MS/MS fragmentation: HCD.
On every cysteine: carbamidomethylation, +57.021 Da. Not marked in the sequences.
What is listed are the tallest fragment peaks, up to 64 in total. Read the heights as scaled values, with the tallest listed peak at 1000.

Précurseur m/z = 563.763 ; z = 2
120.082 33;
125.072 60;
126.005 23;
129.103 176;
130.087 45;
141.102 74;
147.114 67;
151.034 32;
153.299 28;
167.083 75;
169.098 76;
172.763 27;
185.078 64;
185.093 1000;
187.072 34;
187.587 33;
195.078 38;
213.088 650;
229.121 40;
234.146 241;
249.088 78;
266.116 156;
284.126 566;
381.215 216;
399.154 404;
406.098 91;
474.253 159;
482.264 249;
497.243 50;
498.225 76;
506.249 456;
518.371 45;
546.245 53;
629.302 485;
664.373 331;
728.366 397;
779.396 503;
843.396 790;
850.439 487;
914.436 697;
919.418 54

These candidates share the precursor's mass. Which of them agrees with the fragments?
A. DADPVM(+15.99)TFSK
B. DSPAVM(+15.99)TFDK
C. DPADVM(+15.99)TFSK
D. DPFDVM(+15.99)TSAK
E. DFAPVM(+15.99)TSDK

Candidate C: DPADVM(+15.99)TFSK.

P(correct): 0.99
Explained peaks: [(120.082, "immonium F"), (129.103, "y1-H2O"), (130.087, "y1-NH3"), (141.102, "int. PA-CO"), (147.114, "y1"), (169.098, "int. PA"), (185.093, "a2"), (187.072, "int. AD"), (195.078, "b2-H2O"), (213.088, "b2"), (234.146, "y2"), (266.116, "b3-H2O"), (284.126, "b3"), (381.215, "y3"), (399.154, "b4"), (482.264, "y4"), (497.243, "y9-H2O++"), (498.225, "b5"), (506.249, "y9++"), (629.302, "y5"), (664.373, "y6-CH4SO"), (728.366, "y6"), (779.396, "y7-CH4SO"), (843.396, "y7"), (850.439, "y8-CH4SO"), (914.436, "y8")]